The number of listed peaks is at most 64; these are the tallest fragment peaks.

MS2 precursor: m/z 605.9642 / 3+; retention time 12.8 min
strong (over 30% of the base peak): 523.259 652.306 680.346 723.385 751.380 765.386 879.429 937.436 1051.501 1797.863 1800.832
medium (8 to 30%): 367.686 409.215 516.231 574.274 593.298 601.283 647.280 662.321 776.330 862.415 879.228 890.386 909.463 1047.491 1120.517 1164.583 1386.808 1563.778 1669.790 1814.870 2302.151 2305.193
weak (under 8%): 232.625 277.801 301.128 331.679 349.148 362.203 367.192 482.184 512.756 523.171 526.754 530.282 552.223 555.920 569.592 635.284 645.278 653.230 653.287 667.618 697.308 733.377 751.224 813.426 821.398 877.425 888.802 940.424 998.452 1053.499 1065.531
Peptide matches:
* IRHGESAWNLENRFS, probability 0.99
PTMs: none; Formula: C79H118N26O24; Theoretical neutral mass: 1814.8812 Da; Precursor mass error: -5.8 ppm; Bonds covered: 8 of 14; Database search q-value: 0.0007; Protein: Phosphoglycerate mutase 1 (Pgam1, Q9DBJ1); Organism: Mus musculus; Measured neutral mass: 1814.871 Da; Order taken from the database: I1-S6, F14-S15
Peak labels: y3 = 409.215, y4 = 523.259, y5 = 652.306, y6 = 765.386, y7 = 879.429, b6 = 680.346, b7 = 751.380, b9 = 1051.501, b10 = 1164.583, b13 = 1563.778, y5-NH3 = 635.284, y7-NH3 = 862.415, y8-H2O = 1047.491, b7-H2O = 733.377, b7-H2O(2+) = 367.192, b7-NH3(2+) = 367.686, a7 = 723.385, internal-WN = 301.128

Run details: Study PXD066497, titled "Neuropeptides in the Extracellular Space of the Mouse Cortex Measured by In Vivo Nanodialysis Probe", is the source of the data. Sample species: Mus musculus. The spectra come from peptides that were not subjected to protease digestion. Run on timsTOF Pro.